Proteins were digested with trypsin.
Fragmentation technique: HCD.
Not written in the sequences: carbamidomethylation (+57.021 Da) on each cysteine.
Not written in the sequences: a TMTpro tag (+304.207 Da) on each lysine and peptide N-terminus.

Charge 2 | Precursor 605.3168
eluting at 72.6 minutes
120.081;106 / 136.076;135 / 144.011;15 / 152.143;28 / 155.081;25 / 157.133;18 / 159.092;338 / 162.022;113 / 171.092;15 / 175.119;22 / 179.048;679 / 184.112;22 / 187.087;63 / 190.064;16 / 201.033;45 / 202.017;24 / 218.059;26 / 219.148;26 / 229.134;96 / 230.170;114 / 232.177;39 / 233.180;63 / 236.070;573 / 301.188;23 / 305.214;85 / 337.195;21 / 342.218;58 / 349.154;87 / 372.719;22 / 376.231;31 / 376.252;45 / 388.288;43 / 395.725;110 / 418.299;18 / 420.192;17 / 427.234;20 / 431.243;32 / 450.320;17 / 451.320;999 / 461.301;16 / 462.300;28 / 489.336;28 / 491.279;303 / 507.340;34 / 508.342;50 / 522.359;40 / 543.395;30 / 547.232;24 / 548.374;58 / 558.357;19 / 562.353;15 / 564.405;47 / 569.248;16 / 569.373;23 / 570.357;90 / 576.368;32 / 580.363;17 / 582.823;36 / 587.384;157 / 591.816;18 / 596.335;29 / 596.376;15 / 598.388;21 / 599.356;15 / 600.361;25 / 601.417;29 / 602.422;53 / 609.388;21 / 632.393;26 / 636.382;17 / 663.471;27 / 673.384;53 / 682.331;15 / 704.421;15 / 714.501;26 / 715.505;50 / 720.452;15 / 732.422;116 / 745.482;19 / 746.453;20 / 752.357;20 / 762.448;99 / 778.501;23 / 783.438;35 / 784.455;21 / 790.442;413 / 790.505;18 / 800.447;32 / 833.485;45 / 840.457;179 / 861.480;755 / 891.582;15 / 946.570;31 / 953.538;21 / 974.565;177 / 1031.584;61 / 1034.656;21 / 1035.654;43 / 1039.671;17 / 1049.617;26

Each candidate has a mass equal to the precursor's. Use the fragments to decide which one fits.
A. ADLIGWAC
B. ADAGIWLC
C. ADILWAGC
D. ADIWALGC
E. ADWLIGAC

D

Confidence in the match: 0.99
Assigned peaks: 159.092: immonium W | 179.048: y(1) | 218.059: y(2)-18 | 236.070: y(2) | 305.214: cleaved tag | 349.154: y(3) | 376.252: b(1) | 420.192: y(4) | 491.279: b(2) | 576.368: a(3) | 762.448: a(4) | 790.442: b(4) | 833.485: a(5) | 861.480: b(5) | 946.570: a(6) | 974.565: b(6) | 1031.584: b(7)